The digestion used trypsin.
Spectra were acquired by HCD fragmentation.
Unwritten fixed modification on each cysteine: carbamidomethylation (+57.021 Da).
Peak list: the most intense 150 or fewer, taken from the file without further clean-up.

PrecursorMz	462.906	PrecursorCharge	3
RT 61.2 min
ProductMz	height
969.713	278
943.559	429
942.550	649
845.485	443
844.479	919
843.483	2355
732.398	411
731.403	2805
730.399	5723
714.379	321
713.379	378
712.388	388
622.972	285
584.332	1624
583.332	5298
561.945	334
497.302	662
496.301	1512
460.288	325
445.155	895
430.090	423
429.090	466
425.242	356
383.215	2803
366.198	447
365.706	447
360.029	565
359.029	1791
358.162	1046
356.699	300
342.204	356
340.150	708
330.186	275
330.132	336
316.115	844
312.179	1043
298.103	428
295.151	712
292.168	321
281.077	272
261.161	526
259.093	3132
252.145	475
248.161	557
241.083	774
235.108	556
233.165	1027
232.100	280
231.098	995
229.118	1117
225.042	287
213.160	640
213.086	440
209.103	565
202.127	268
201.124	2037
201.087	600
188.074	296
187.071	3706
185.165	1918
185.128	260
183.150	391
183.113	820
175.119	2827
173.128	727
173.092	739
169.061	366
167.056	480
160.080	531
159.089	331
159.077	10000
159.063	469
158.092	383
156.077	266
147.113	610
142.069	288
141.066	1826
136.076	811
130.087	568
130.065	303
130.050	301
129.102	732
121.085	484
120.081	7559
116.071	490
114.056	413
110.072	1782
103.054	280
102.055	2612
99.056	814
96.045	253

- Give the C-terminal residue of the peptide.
  The residue is arginine (R).

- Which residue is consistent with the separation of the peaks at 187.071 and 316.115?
  Between the peaks lies a gap of 129.044, matching glutamate (E), for which the residue mass is 129.043.

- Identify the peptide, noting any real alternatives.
  DAEEVIFSLAHR
How sure: almost certain, 99%

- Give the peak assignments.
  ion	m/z
immonium E	102.06
immonium H	110.07
immonium F	120.08
immonium F isotope	121.09
y1-NH3	158.09
a2	159.08
a2 isotope	160.08
b2-H2O	169.06
internal-AE-CO	173.09
internal-SL-CO	173.13
y1	175.12
internal-SL-H2O	183.11
internal-LA	185.13
internal-VI-CO	185.17
b2	187.07
b2 isotope	188.07
internal-AE	201.09
internal-SL	201.12
internal-SL isotope	202.13
internal-AH	209.10
internal-VI	213.16
internal-EV	229.12
internal-EE-CO	231.10
internal-EE-CO isotope	232.10
internal-IF-CO	233.17
internal-FS	235.11
internal-EE-H2O	241.08
internal-EE	259.09
internal-IF	261.16
y5++	292.17
y2-NH3	295.15
b3-H2O	298.10
y2	312.18
b3	316.12
internal-AEE	330.13
internal-EEV-H2O	340.15
internal-EVI	342.20
y6-H2O++	356.70
internal-EEV	358.16
y6++	365.71
y3	383.22
b4	445.16
y4	496.30
y4 isotope	497.30
y5	583.33
y5 isotope	584.33
y6-H2O	712.39
y6-NH3	713.38
y6-NH3 isotope	714.38
y6	730.40
y6 isotope	731.40
y7	843.48
y7 isotope	844.48
y7 2nd isotope	845.49
y8	942.55
y8 isotope	943.56

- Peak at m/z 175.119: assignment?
  The annotation at m/z 175.119 is y1, which stands for the last residue (R), charge 1+.